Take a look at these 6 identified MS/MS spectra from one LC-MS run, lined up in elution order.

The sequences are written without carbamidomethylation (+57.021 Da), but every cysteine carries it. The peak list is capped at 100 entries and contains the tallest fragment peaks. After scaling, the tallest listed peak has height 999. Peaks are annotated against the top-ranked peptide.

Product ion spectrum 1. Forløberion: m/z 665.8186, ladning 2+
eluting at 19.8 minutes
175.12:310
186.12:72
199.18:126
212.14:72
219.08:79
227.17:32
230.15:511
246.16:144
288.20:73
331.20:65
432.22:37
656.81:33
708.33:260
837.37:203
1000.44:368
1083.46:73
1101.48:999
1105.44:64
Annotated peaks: 175.12 [y(1)], 212.14 [b(2)-H2O], 230.15 [b(2)], 246.16 [y(2)], 331.20 [b(3)], 432.22 [y(4)], 656.81 [precursor-H2O^2+], 708.33 [y(6)], 837.37 [y(7)], 1083.46 [y(9)-H2O], 1101.48 [y(9)]
Peptide candidates:
* TKTYQ(deam)FEGEAR (confidence 0.99)
Calculated monoisotopic mass: 1329.6201 Da | Precursor mass error: +1.9 ppm | Backbone bonds with an ion: 7 of 10 | Precursor neutral mass: 1329.623 Da | Residues whose order the peaks leave open: T1-K2, F6-E7, G8-E9

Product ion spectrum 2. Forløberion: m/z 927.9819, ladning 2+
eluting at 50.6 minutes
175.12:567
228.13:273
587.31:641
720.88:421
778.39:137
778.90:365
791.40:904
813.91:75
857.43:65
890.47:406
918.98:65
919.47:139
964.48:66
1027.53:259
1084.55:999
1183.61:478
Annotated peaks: 175.12 [y(1)], 228.13 [b(3)], 587.31 [y(5)], 720.88 [y(14)^2+], 778.39 [y(15)^2+], 778.90 [y(15)^2+ isotope], 791.40 [y(7)], 813.91 [y(16)^2+], 890.47 [y(8)], 964.48 [b(11)], 1027.53 [y(9)], 1084.55 [y(10)], 1183.61 [y(11)]
Peptide candidates:
* AGVADGSIVGHVGFPESVR with an M+1 precursor (confidence 0.99)
Calculated monoisotopic mass: 1852.9432 Da | Backbone bonds with an ion: 10 of 18 | Precursor neutral mass: 1853.949 Da (M+1 peak) | Residues whose order the peaks leave open: A1-V3, G6-I8, G13-F14, P15-V18

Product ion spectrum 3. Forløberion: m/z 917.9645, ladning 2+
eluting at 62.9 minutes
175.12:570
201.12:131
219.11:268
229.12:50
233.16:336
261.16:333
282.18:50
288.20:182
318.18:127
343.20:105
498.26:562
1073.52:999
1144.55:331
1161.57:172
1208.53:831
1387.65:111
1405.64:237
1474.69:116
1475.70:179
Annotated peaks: 175.12 [y(1)], 201.12 [int. EV-CO], 229.12 [int. EV], 233.16 [a(2)], 261.16 [b(2)], 498.26 [y(4)], 1073.52 [y(9)], 1144.55 [y(10)], 1387.65 [y(12)], 1474.69 [y(13)], 1475.70 [y(13) isotope]
Peptide candidates:
* FIVSGWAPYSEVPPER with an M+1 precursor (confidence 0.90)
Calculated monoisotopic mass: 1832.9097 Da | Backbone bonds with an ion: 7 of 15 | Precursor neutral mass: 1833.914 Da (M+1 peak) | Residues whose order the peaks leave open: F1-I2, G5-W6, P8-V12, P13-E15

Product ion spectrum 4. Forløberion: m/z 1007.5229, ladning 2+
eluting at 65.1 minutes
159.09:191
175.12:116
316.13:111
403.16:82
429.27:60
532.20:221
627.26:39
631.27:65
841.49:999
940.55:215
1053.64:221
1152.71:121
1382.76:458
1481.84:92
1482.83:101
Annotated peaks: 159.09 [immonium W], 175.12 [y(1)], 316.13 [int. WE], 403.16 [b(3)], 532.20 [b(4)], 631.27 [b(5)], 841.49 [y(9)], 940.55 [y(10)], 1053.64 [y(11)], 1152.71 [y(12)], 1382.76 [y(14)], 1481.84 [y(15)], 1482.83 [y(15) isotope]
Peptide candidates:
* TDWEVDDVLVPAGSLAVAR with an M+1 precursor (confidence 0.90)
Calculated monoisotopic mass: 2012.0215 Da | Backbone bonds with an ion: 8 of 18 | Precursor neutral mass: 2013.031 Da (M+1 peak) | Residues whose order the peaks leave open: T1-W3, P11-A18

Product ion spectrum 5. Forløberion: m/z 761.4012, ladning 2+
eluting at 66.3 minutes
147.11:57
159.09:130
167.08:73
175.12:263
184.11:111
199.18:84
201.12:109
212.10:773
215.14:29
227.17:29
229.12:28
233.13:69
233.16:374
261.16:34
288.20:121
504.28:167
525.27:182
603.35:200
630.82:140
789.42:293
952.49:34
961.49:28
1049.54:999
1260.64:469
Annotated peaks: 159.09 [immonium W], 175.12 [y(1)], 184.11 [int. PN-CO], 212.10 [int. PN], 233.16 [a(2)], 261.16 [b(2)], 288.20 [y(2)], 504.28 [y(4)], 525.27 [y(8)^2+], 603.35 [y(5)], 630.82 [y(10)^2+], 789.42 [y(6)], 952.49 [y(7)], 1049.54 [y(8)], 1260.64 [y(10)]
Peptide candidates:
* FIPNPYWVSELR with an M+1 precursor (confidence 0.99)
Calculated monoisotopic mass: 1519.7823 Da | Backbone bonds with an ion: 8 of 11 | Precursor neutral mass: 1520.788 Da (M+1 peak) | Residues whose order the peaks leave open: F1-I2, P3-N4, S9-E10

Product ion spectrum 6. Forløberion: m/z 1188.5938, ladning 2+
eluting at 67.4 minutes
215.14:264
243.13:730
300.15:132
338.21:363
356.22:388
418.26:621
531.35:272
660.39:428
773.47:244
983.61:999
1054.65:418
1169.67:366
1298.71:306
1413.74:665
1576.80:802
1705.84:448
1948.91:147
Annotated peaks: 215.14 [a(2)], 243.13 [b(2)], 300.15 [int. LAD], 338.21 [b(3)-H2O], 356.22 [b(3)], 418.26 [y(4)], 531.35 [y(5)], 660.39 [y(6)], 773.47 [y(7)], 983.61 [y(9)], 1054.65 [y(10)], 1169.67 [y(11)], 1298.71 [y(12)], 1413.74 [y(13)], 1576.80 [y(14)], 1705.84 [y(15)], 1948.91 [y(17)]
Peptide candidates:
* ELLADQEYDEDAPIIQ(deam)ISALK with an M+1 precursor (confidence 0.90)
Calculated monoisotopic mass: 2374.1792 Da | Backbone bonds with an ion: 14 of 20 | Precursor neutral mass: 2375.173 Da (M+1 peak) | Residues whose order the peaks leave open: E1-L2, D5-Q6, P13-I14, S18-K21

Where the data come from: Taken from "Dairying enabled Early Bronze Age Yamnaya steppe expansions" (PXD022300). Conditions of this sample: organism: Homo sapiens; material: dental calculus (ancient). Peptides were produced with trypsin as the protease. The instrument used was Q Exactive HF.